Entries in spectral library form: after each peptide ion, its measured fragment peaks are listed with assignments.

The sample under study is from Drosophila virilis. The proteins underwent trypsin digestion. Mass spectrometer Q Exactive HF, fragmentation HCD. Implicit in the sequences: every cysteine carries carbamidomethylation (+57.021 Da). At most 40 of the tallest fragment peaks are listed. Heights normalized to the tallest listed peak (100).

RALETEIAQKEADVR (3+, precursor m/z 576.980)
129.102 25
144.048 6
145.043 5
175.119 13 y1
178.053 15
210.025 27
212.022 12
218.151 6
218.173 10
220.926 5
229.002 7
239.095 5
248.958 8
261.019 5
262.936 8
264.956 5
274.155 5
274.188 100 y2
278.153 6
291.975 12
296.926 6
303.438 22
305.136 7
350.688 5 b6²⁺
355.071 26
368.982 16
400.953 15
571.309 7
589.295 23 y5
672.370 7 a6
700.364 59 b6
717.392 22 y6
728.378 22 b13²⁺
813.446 21 b7
845.453 14 y7
847.435 7
856.489 5 a8
884.487 22 b8
916.475 8 y8
1012.555 23 b9
Posterior probability: 0.99

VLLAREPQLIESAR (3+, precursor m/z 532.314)
118.999 2
127.022 2
129.102 1
133.087 5
134.994 9
144.048 2
153.004 2
158.093 2 y1-NH3
160.043 3
175.119 8 y1
178.054 6
185.165 42 a2
194.030 1
209.201 2
210.026 15
211.009 14
213.160 16 b2
218.861 2
221.085 2
225.044 2
239.095 5
303.449 2
333.188 8 y3
462.230 12 y4
516.304 32
575.320 10 y5
576.315 2
599.832 2 y10²⁺
626.842 1 y11-NH3²⁺
635.351 26 y11²⁺
667.385 2
683.385 5 y12-NH3²⁺
688.399 9 y6
691.892 100 y12²⁺
695.397 3
748.431 20 y13²⁺
808.467 2
907.533 6 b8
913.502 9 y8
1042.564 3 y9
Posterior probability: 0.99

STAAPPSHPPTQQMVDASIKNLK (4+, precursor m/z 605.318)
171.077 64 b2-H2O
178.053 11
189.088 24 b2
210.025 15
242.114 100 b3-H2O
260.124 29 b3
303.441 16
331.159 19 b4
374.241 16 y3
387.250 16 y7²⁺
419.204 37 int PPSH
421.714 10
430.222 20
444.762 6 y8²⁺
471.745 12
477.234 10
485.741 75
502.339 15 y4
513.265 6
522.780 5
551.261 23
552.276 15 int PPTQQ
557.309 6 y15³⁺
607.080 13
658.319 11
696.707 33 y19³⁺
697.038 59 y19³⁺+i
702.456 16 y6
773.491 28 y7
826.952 5 y15-NH3²⁺
835.452 40 y15²⁺
842.414 18
888.514 68 y8
897.421 5
970.475 21
987.587 38 y9
996.023 20 y18²⁺
1045.059 12
1101.530 5
1118.617 23 y10
Posterior probability: 0.99